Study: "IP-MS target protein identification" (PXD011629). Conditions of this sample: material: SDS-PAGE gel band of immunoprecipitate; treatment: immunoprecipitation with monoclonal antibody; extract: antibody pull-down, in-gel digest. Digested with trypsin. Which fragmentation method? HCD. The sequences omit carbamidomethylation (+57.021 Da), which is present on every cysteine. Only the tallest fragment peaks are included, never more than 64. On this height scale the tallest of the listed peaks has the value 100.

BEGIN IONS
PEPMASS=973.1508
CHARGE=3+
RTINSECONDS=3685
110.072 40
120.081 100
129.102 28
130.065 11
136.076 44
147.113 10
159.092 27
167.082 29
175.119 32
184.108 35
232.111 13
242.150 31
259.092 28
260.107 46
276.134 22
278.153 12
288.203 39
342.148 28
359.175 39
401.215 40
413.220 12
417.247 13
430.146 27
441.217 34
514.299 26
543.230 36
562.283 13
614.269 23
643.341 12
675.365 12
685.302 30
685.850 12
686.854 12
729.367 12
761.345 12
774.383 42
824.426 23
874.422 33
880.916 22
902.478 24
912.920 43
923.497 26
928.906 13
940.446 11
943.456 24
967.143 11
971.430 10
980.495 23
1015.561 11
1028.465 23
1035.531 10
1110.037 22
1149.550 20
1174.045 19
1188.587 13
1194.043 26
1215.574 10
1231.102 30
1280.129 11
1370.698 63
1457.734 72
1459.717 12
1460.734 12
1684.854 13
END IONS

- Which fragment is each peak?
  {"175.12": "y1 +R", "401.22": "y3 +PE", "514.30": "y4 +L", "643.34": "y5 +E", "774.38": "y6 +M", "902.48": "y7 +K", "1015.56": "y8 +L", "1370.70": "y11 +PEE", "685.85": "y11^2", "1457.73": "y12 +S", "729.37": "y12^2", "1684.85": "y14 +NI", "980.50": "y16^2 +FQ", "1280.13": "y21^2", "260.11": "b2 +QM", "359.18": "b3 +V", "342.15": "b3-17", "441.22": "b4-17", "940.45": "b8-18", "1215.57": "b10-18", "232.11": "a2", "967.14": "prec-18^3", "259.09": "int. EE", "276.13": "int. FQ", "120.08": "imm(F)"}

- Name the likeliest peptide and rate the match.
  QMVVLEEEFQNISPEELKMELPER
Match confidence: near certain, 99%
Also possible: none in contention

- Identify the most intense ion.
  The identity of the m/z 120.081 peak is imm(F): the immonium ion of phenylalanine.

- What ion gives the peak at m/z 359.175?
  m/z 359.175 is identified as b3, representing the first 3 residues (QMV), charge 1+.

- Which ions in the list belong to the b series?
  b2 and b3.

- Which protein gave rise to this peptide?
  Glia maturation factor gamma (GMFG, O60234, Homo sapiens), residues 41 to 64.